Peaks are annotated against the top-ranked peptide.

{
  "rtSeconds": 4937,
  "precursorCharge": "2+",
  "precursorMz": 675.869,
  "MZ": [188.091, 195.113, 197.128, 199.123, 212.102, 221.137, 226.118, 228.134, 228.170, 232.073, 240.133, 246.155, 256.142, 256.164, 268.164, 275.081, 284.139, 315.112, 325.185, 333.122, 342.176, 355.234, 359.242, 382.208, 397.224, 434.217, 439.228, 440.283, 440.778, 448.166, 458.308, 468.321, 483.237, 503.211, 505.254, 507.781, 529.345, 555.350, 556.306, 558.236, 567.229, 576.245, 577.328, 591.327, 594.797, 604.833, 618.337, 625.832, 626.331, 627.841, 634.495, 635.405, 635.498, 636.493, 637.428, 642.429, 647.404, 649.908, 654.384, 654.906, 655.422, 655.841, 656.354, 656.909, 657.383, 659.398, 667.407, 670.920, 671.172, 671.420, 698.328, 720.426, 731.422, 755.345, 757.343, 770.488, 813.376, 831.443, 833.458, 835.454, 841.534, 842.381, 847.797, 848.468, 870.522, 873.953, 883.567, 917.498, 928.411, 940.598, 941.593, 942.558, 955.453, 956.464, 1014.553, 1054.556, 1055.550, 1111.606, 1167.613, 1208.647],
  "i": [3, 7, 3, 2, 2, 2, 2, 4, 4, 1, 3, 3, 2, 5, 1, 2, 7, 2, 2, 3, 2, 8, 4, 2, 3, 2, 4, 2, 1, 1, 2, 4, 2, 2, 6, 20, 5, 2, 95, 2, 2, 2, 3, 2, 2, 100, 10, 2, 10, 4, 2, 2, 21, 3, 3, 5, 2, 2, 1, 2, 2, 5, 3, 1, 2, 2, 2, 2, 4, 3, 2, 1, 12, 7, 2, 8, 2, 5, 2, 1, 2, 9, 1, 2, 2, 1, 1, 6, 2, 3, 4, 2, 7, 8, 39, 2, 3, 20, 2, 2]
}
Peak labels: 195.113 int. PP, 240.133 b2, 256.142 int. PW-CO, 284.139 int. PW, 397.224 int. PWL, 434.217 y3, 505.254 y4, 507.781 y8++, 556.306 y9++, 591.327 int. PPPWL, 604.833 y10++, 618.337 y5, 731.422 y6, 917.498 y7, 1014.553 y8, 1111.606 y9
Hits:
1. [Carbamyl]-VPPPWLIAMQR [0.99]
Elemental formula: C63H99N17O14S
Calculated mass: 1349.7278 Da
Intensity explained: 56%
Cleavages seen: 8 of 10
Order not shown by the fragments: M9-R11

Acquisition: The sample is from Homo sapiens. Sample details: strain: BT-474; material: cultured breast cancer cells; extract: full proteome, hydrophilic strong anion exchange fractionation; fraction: 1. The digesting enzyme was trypsin. The peptide ions were fragmented by HCD.